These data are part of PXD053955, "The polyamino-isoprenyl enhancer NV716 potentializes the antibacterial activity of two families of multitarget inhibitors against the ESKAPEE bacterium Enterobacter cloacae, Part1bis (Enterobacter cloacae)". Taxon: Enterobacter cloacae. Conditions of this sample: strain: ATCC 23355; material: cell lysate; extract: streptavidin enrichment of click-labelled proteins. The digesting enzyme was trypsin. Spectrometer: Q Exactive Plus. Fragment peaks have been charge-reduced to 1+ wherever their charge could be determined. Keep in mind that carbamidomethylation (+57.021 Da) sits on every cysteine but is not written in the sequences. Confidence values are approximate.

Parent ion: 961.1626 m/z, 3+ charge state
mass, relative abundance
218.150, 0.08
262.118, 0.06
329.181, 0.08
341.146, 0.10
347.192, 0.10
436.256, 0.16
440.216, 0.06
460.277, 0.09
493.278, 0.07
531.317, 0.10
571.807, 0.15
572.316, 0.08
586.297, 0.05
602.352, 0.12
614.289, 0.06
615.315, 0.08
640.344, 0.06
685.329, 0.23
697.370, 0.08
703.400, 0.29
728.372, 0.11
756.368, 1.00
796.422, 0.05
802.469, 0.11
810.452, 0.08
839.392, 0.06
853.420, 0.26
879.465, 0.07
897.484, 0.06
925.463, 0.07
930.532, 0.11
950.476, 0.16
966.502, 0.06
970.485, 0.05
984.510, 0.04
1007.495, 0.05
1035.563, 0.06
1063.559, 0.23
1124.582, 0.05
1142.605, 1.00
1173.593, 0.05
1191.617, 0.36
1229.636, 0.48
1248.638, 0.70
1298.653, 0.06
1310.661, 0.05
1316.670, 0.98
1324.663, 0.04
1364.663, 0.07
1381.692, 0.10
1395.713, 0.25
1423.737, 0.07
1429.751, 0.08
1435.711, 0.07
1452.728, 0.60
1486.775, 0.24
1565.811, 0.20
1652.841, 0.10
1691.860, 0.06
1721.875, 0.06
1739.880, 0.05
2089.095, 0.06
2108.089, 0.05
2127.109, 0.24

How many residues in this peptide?
Length: 28 residues.

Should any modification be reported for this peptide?
No, none to report.

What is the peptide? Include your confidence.
LAEYHAAPPLQGFGISSPDQVTAAIEAK (99%)

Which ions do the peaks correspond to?
218.150 y(2), 262.118 int(GFG), 329.181 y(3)-18, 341.146 int(PDQ), 347.192 y(3), 436.256 int(PPLQ), 440.216 int(PDQV), 460.277 y(4), 493.278 int(PPLQG), 531.317 y(5), 571.807 y(11)(2+), 586.297 a(5), 602.352 y(6), 614.289 b(5), 640.344 int(PPLQGF), 685.329 b(6), 703.400 y(7), 728.372 a(7), 756.368 b(7), 802.469 y(8), 853.420 b(8), 930.532 y(9), 950.476 b(9), 966.502 y(19)(2+), 1035.563 a(10), 1063.559 b(10), 1142.605 y(11), 1191.617 b(11), 1229.636 y(12), 1248.638 b(12), 1298.653 y(13)-18, 1316.670 y(13), 1395.713 b(13), 1429.751 y(14), 1435.711 b(14)-17, 1452.728 b(14), 1486.775 y(15), 1565.811 b(15), 1652.841 b(16), 1721.875 b(17)-18, 1739.880 b(17), 2108.089 y(21)-18

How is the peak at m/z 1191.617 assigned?
The peak at m/z 1191.617 is b(11): the first 11 residues (LAEYHAAPPLQ), charge 1+.

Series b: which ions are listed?
b5, b6, b7, b8, b9, b10, b11, b12, b13, b14, b15, b16 and b17.

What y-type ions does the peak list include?
y2, y3, y4, y5, y6, y7, y8, y9, y11, y12, y13, y14, y15 and y19.

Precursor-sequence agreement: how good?
The theoretical m/z is 961.1625, which gives an error of +0.1 ppm.